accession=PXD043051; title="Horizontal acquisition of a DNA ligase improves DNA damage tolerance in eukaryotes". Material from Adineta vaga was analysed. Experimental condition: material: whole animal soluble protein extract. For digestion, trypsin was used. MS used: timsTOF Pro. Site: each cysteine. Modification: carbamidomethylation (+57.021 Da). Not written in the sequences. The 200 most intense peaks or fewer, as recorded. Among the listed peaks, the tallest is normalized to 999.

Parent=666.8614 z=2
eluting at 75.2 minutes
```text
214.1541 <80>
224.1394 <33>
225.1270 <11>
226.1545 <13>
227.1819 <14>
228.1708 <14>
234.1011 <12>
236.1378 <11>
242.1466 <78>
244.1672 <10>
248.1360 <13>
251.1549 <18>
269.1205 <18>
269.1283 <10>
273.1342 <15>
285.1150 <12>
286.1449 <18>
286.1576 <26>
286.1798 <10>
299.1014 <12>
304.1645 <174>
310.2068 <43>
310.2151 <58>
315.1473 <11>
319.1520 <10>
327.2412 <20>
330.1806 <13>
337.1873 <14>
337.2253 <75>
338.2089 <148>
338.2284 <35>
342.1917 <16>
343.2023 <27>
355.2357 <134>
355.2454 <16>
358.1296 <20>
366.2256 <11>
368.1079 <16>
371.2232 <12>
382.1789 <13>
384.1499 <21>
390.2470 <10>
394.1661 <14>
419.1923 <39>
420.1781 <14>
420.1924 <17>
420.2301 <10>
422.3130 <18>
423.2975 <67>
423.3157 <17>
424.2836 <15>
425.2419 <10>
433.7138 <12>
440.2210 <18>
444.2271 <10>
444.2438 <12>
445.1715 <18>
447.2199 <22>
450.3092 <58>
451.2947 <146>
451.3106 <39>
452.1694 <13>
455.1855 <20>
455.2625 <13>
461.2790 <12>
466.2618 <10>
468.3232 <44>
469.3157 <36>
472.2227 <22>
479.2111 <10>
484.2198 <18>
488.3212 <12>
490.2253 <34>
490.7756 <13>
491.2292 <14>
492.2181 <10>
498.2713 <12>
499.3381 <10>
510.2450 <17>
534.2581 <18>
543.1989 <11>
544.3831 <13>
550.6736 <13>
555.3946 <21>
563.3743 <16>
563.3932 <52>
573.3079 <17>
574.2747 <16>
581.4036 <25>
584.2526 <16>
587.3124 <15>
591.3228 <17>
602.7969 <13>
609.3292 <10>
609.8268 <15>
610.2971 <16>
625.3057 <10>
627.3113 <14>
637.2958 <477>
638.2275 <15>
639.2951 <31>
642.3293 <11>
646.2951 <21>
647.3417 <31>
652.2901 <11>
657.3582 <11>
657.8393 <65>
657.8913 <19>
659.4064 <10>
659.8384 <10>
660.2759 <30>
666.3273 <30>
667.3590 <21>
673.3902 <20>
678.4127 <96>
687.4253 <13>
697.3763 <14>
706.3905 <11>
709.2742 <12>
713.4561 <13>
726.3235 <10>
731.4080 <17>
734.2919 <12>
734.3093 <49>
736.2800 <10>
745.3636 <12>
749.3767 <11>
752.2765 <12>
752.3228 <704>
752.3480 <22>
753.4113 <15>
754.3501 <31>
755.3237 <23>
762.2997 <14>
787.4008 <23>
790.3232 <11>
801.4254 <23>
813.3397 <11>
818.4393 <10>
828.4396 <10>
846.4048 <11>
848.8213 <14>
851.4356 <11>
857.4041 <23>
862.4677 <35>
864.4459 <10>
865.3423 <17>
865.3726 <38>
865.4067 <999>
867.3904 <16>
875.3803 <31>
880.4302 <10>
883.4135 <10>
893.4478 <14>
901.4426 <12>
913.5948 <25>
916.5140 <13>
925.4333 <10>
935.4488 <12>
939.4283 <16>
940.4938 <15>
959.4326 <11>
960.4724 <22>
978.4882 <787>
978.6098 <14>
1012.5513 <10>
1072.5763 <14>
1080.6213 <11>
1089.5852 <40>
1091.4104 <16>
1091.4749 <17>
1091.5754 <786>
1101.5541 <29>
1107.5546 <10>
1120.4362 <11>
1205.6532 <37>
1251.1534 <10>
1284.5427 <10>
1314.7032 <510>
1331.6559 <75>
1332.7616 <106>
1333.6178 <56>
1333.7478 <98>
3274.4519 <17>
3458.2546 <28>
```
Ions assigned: 304.1645 y_2, 419.1923 y_3, 490.2253 y_4, 637.2958 y_5, 319.1520 y_5++, 752.3228 y_6, 865.4067 y_7, 978.4882 y_8, 1091.5754 y_9, 242.1466 b_2, 355.2357 b_3, 468.3232 b_4, 581.4036 b_5, 472.2227 y_4-H2O, 734.3093 y_6-H2O, 960.4724 y_8-H2O, 224.1394 b_2-H2O, 225.1270 b_2-NH3, 337.2253 b_3-H2O, 338.2089 b_3-NH3, 450.3092 b_4-H2O, 451.2947 b_4-NH3, 563.3932 b_5-H2O, 678.4127 b_6-H2O, 1012.5513 b_9-NH3, 214.1541 a_2, 327.2412 a_3, 338.2284 b_3-H2O M+1, 420.1924 y_3 M+1, 491.2292 y_4 M+1
Peptide: QIIILDFADER
Estimated confidence: 99%
Mods: none | Calculated mass: 1331.7085 Da | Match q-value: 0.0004 | Observed mass: 1331.708 Da